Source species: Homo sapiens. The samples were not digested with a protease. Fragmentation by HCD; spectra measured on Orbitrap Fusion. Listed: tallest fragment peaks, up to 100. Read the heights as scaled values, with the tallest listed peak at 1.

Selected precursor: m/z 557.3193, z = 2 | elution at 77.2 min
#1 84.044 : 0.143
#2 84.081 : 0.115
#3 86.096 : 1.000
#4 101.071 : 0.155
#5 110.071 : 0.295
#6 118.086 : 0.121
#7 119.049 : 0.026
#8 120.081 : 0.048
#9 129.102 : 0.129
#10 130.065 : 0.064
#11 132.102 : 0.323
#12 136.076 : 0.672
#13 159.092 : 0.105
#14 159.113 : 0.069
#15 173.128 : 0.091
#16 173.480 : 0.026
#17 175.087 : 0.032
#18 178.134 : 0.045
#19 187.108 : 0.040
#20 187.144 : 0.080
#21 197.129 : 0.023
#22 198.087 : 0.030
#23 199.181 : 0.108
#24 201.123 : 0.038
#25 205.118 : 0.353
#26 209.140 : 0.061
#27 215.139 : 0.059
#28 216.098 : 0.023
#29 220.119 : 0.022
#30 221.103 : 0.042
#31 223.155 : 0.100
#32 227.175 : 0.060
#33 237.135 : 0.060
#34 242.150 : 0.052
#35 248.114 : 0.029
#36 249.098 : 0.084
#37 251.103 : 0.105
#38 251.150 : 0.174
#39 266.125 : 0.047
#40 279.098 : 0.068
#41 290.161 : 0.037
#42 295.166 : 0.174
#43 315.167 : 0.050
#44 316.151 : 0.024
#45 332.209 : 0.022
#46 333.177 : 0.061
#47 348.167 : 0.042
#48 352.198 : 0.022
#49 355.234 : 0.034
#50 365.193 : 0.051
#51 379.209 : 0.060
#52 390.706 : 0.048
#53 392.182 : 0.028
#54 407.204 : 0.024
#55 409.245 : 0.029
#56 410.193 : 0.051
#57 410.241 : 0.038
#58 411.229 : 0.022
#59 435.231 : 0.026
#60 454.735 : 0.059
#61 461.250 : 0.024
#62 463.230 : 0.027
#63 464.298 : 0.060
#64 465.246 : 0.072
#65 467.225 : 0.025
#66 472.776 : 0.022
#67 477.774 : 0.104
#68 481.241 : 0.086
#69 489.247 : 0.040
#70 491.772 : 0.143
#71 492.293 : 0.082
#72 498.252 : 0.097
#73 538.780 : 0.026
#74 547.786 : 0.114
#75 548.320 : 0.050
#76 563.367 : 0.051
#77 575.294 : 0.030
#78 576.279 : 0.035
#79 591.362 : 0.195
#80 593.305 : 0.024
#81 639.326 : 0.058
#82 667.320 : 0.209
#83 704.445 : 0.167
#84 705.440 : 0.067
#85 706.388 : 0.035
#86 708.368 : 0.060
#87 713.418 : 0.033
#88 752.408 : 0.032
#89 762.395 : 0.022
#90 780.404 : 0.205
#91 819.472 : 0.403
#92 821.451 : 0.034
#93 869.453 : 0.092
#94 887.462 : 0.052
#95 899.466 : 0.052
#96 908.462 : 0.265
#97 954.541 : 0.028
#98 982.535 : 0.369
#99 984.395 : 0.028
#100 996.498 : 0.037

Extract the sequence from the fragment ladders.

A precursor at m/z 557.3193 with charge 2+ means a neutral mass of 1112.624 Da.

Starting from water plus a proton (19.018), the y series reads from the C-terminus:
y1 132.102: +113.084 = L/I
y2 295.166: +163.064 = Y
y3 410.193: +115.027 = D
y 887.462: +477.269 = a stretch of undetermined residues
Remainder from the last y ion to MH+: 226.17 = perhaps L/I + L/I

Series: b; read from: N-terminus; start: a proton (1.007):
b2 227.175: +226.168 = perhaps L/I + L/I
b3 355.234: +128.059 = Q
b4 492.293: +137.059 = H
b5 591.362: +99.069 = V
b6 704.445: +113.083 = L/I
b7 819.472: +115.027 = D
b8 982.535: +163.063 = Y
From: last b ion; to: whole peptide (MH+ - H2O); difference: 113.09 = L/I

These singly charged ions give only part of the sequence: [226.168 Da]QHVLDYL. Any L could be I.

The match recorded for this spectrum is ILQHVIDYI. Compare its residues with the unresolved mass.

226.168 = IL (calculated 226.168)
Its calculated mass is 1112.623 Da, and the precursor gives 1112.624.

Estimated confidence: 99%
Fragment assignments: {"84.044": "imm(Q-NH3)", "86.096": "imm(L/I)", "101.071": "imm(Q)", "110.071": "imm(H)", "132.102": "y1", "136.076": "imm(Y)", "199.181": "a2", "209.140": "internal HV-CO", "227.175": "b2", "237.135": "internal HV", "242.150": "internal LQ", "251.103": "internal DY-CO", "266.125": "internal QH", "279.098": "internal DY", "295.166": "y2", "355.234": "b3", "365.193": "internal QHV", "379.209": "internal LQH", "392.182": "y3-H2O", "410.193": "y3", "410.241": "b7++", "435.231": "y7-H2O++", "464.298": "a4", "465.246": "internal HVID", "491.772": "b8++", "492.293": "b4", "563.367": "a5", "591.362": "b5", "704.445": "b6", "819.472": "b7", "869.453": "y7-H2O", "887.462": "y7", "954.541": "a8", "982.535": "b8"}
Probable co-eluting peptide: HLTEWLQSV (2+), giving y1 118.086, y2 205.118, b2 251.150, y3 333.177, b3 352.198, b4 481.241, b5 667.320, b6 780.404, b7 908.462